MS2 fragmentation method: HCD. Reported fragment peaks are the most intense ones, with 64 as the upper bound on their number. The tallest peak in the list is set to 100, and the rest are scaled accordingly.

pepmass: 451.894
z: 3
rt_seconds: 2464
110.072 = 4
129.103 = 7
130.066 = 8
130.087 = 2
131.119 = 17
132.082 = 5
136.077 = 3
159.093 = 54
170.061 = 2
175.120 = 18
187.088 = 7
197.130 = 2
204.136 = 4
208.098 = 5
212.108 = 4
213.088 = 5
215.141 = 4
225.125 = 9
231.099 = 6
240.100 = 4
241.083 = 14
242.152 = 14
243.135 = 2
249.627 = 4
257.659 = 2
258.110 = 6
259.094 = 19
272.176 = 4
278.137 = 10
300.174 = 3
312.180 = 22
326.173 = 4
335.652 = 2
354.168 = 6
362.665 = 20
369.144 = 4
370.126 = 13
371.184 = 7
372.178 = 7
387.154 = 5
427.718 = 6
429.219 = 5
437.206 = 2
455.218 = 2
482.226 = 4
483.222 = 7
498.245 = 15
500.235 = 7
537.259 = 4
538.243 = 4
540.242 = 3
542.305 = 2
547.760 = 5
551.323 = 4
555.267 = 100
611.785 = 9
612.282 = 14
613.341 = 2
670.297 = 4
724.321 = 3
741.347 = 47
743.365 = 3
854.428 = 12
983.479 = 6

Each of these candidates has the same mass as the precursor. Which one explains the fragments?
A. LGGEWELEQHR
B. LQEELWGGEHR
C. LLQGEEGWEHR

B (LQEELWGGEHR). Match counts for b and y ions: 2 for A, 12 for B and 2 for C.

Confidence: confident
Peak annotations:
110.072	immonium H
159.093	immonium W
175.120	y(1)
212.108	y(3)-H2O^2+
215.141	int(EL-CO)
225.125	b(2)-NH3
231.099	int(EE-CO)
240.100	int(QE-H2O)
241.083	int(EE-H2O)
242.152	b(2)
243.135	int(EL)
249.627	y(4)^2+
258.110	int(QE)
259.094	int(EE)
272.176	int(LW-CO)
278.137	y(5)^2+
300.174	int(LW)
312.180	y(2)
354.168	b(3)-NH3
362.665	y(6)-NH3^2+
369.144	int(QEE-H2O)
372.178	int(EEL)
387.154	int(QEE)
427.718	y(7)^2+
482.226	b(4)-H2O
498.245	y(4)
500.235	b(4)
537.259	y(5)-H2O
538.243	y(5)-NH3
547.760	y(9)-H2O^2+
555.267	y(5)
611.785	y(10)-H2O^2+
612.282	y(10)-NH3^2+
724.321	y(6)-NH3
741.347	y(6)
854.428	y(7)
983.479	y(8)